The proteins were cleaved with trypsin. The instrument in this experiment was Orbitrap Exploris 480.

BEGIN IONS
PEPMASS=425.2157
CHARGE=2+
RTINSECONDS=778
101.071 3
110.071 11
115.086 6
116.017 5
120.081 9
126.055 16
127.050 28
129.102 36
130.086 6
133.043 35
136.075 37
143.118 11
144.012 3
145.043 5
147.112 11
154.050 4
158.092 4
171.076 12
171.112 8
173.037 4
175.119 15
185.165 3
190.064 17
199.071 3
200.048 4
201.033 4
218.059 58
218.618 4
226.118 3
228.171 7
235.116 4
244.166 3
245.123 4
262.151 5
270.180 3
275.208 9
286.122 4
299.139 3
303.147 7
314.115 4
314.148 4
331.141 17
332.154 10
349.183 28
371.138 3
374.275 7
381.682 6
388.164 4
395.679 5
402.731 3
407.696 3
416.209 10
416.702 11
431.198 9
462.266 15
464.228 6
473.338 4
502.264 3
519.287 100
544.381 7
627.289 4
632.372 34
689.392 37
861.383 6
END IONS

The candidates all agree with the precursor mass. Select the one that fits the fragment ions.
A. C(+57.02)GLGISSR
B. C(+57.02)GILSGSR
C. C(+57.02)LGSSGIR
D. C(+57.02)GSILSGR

A: C(+57.02)GLGISSR. A count of matched b and y ions gives 10 for A, 7 for B, 4 for C and 4 for D.

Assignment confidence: 99%
Fragment assignments: 133.043 -> a1; 143.118 -> internal-GL-28; 158.092 -> y1-17; 171.112 -> internal-GL; 175.119 -> y1; 190.064 -> a2; 200.048 -> b2-18; 218.059 -> b2; 245.123 -> y2-17; 262.151 -> y2; 303.147 -> a3; 331.141 -> b3; 332.154 -> y3-17; 349.183 -> y3; 388.164 -> b4; 416.209 -> prec-18^2+; 416.702 -> prec-17^2+; 462.266 -> y4; 502.264 -> y5-17; 519.287 -> y5; 632.372 -> y6; 689.392 -> y7